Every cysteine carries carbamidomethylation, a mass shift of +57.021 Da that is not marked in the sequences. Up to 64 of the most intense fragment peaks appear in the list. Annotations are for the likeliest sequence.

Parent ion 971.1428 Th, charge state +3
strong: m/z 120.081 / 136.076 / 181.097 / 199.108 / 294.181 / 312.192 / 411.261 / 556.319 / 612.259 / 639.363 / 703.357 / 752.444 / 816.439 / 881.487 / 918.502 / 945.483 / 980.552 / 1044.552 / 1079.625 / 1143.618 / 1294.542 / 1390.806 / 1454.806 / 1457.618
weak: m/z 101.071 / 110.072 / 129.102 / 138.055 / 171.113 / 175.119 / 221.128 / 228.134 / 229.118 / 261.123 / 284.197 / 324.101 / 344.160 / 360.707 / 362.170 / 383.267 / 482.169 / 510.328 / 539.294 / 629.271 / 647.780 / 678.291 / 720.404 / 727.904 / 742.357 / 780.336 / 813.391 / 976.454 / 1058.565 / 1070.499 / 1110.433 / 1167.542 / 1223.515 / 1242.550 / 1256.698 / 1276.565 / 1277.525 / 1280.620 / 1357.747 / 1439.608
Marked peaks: 175.12: y(1) +R, 556.32: y(5), 703.36: y(6) +M[Oxidation], 816.44: y(7) +L, 945.48: y(8) +E, 1044.55: y(9) +V, 1143.62: y(10) +V, 1256.70: y(11) +L, 1357.75: y(12) +T, 1454.81: y(13) +P, 727.90: y(13) 2+, 324.10: b(2) +YC, 482.17: b(4) +GT, 678.29: b(6) +PV, 1110.43: b(10), 1223.52: b(11) +I, 1294.54: b(12) +A, 1457.62: b(13) +Y, 539.29: y(5)-NH3, 752.44: y(7)-CH4SO, 881.49: y(8)-CH4SO, 980.55: y(9)-CH4SO, 1079.63: y(10)-CH4SO, 1390.81: y(13)-CH4SO, 1277.53: b(12)-NH3, 1439.61: b(13)-H2O, 171.11: int(GL), 181.10: int(TP-H2O), 199.11: int(TP), 228.13: int(NI), 229.12: int(VE), 261.12: int(YP), 294.18: int(PTL-H2O), 312.19: int(PTL), 344.16: int(YPT-H2O), 362.17: int(YPT), 411.26: int(PTLV), 510.33: int(PTLVV), 629.27: int(PVGCTN), 136.08: imm Y
Putative peptide: YCGTPVGCTNIAYPTLVVELM[Oxidation]PNGLR (confident, 99%)
PTMs: oxidation on M21 | Molecular formula: C127H203N33O39S3 | Theoretical neutral mass: 2910.4078 Da | Error: -0.4 ppm | Explained intensity: 76% | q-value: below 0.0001 | Protein match: Sodium/glucose cotransporter 1 (Slc5a1, Q8C3K6) | Protein's organism: Mus musculus | Precursor neutral mass: 2910.407 Da | Residues the ladder does not order: Y1-C2, G3-T4, P5-V6, G7-N10, P22-L25

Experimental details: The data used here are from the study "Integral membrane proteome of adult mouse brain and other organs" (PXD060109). Biological source: Mus musculus. Sample details: genotype: wild type; material: intestine; extract: integral membrane fraction (carbonate-extracted); time: adult. The sample was digested using trypsin.